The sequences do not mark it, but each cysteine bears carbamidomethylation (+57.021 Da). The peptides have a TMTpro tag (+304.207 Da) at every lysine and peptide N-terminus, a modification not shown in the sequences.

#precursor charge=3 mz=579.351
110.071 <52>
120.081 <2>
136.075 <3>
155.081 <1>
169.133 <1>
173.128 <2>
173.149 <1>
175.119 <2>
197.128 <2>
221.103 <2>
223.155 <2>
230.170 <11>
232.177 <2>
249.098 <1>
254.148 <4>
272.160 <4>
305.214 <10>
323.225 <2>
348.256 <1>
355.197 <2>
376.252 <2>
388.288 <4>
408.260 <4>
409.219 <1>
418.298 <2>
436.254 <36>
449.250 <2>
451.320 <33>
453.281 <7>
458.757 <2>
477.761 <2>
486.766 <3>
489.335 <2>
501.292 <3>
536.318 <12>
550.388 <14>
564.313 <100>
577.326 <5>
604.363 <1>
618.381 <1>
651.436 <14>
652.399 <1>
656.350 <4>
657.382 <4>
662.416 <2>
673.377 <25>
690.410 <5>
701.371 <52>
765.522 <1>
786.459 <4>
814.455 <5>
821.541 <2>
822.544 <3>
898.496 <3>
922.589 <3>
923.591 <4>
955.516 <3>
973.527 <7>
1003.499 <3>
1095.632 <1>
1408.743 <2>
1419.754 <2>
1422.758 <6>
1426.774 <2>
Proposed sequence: MQHITGLTVK
Confidence in the match: 99%
Runners-up: none in contention
Modifications: only the fixed ones | Formula: C65[13C]14H136N16[15N]4O20S | Calculated monoisotopic mass: 1735.0312 Da | Intensity explained: 78% | From protein: Prolyl 4-hydroxylase subunit alpha-2 (P4ha2, Q60716) | Residues: 404-413
Peak identities:
110.071 <52> [Imm-H]
120.081 <2> [n/a]
136.075 <3> [n/a]
155.081 <1> [n/a]
169.133 <1> [n/a]
173.128 <2> [n/a]
173.149 <1> [n/a]
175.119 <2> [n/a]
197.128 <2> [n/a]
221.103 <2> [n/a]
223.155 <2> [n/a]
230.170 <11> [n/a]
232.177 <2> [n/a]
249.098 <1> [n/a]
254.148 <4> [internal ITG-H2O]
272.160 <4> [internal ITG]
305.214 <10> [whole tag]
323.225 <2> [n/a]
348.256 <1> [n/a]
355.197 <2> [n/a]
376.252 <2> [n/a]
388.288 <4> [n/a]
408.260 <4> [a1]
409.219 <1> [internal HITG]
418.298 <2> [n/a]
436.254 <36> [b1]
449.250 <2> [b5-H2O^2]
451.320 <33> [y1]
453.281 <7> [y6-NH3^2]
458.757 <2> [n/a]
477.761 <2> [b6-H2O^2]
486.766 <3> [b6^2]
489.335 <2> [n/a]
501.292 <3> [n/a]
536.318 <12> [a2]
550.388 <14> [y2]
564.313 <100> [b2]
577.326 <5> [n/a]
604.363 <1> [n/a]
618.381 <1> [n/a]
651.436 <14> [y3]
652.399 <1> [n/a]
656.350 <4> [n/a]
657.382 <4> [n/a]
662.416 <2> [n/a]
673.377 <25> [a3]
690.410 <5> [n/a]
701.371 <52> [b3]
765.522 <1> [n/a]
786.459 <4> [a4]
814.455 <5> [b4]
821.541 <2> [y5]
822.544 <3> [n/a]
898.496 <3> [n/a]
922.589 <3> [y6]
923.591 <4> [n/a]
955.516 <3> [n/a]
973.527 <7> [n/a]
1003.499 <3> [n/a]
1095.632 <1> [n/a]
1408.743 <2> [n/a]
1419.754 <2> [n/a]
1422.758 <6> [n/a]
1426.774 <2> [n/a]

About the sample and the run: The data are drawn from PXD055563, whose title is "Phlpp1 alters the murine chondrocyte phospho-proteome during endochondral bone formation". The sample was obtained from Mus musculus. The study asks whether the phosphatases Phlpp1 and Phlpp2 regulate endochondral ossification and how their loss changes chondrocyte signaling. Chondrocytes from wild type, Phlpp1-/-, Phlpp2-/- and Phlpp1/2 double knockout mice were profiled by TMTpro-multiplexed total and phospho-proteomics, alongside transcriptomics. Sample conditions: material: chondrocytes; extract: total protein (unenriched); fraction: 07. The proteins had been digested by trypsin. The mass spectrometer was Orbitrap Fusion Lumos.